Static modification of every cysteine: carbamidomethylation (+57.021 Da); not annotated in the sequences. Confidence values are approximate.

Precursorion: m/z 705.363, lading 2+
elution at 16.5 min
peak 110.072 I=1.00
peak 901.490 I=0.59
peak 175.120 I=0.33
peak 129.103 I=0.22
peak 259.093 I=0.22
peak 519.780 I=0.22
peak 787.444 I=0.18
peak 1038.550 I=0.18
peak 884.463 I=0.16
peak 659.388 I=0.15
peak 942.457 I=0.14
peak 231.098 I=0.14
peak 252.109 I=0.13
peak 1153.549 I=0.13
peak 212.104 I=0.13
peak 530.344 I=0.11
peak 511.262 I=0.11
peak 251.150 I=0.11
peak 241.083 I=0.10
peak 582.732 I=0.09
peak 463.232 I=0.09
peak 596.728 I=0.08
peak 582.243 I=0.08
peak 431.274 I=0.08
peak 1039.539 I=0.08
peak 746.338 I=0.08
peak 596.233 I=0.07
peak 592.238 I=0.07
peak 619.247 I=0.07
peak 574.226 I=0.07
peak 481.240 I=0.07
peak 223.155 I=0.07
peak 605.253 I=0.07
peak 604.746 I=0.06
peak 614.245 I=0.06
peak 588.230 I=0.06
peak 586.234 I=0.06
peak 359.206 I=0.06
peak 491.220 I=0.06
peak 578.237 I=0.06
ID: EELHNQEVQKR
Certainty: confident, 99%
Other possibilities: none close
Mods: none | Molecular formula: C58H96N20O21 | Bonds covered: 8 of 10 | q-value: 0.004 | Source protein: Non-POU domain-containing octamer-binding protein (NONO, Q15233) | Residues: 327-337 | Precursor neutral mass: 1408.711 Da | Order not fixed by the main ion series: Q9-K10
Peak annotations: y1 175.120, y3 431.274, y4 530.344, y5 659.388, y6 787.444, y7 901.490, y8 1038.550, y8++ 519.780, b2 259.093, y7-NH3 884.463, y8-NH3++ 511.262, b2-H2O 241.083, a2 231.098, int(LH-CO) 223.155, int(LH) 251.150, int(HN) 252.109, imm(H) 110.072

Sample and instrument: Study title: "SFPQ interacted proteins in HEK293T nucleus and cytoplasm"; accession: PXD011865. Sample origin: Homo sapiens. Conditions of this sample: strain: HEK293T; material: nuclear fraction; extract: anti-SFPQ immunoprecipitation. Digested with trypsin. The fragmentation method was HCD, and the measurements were made on LTQ Orbitrap Elite.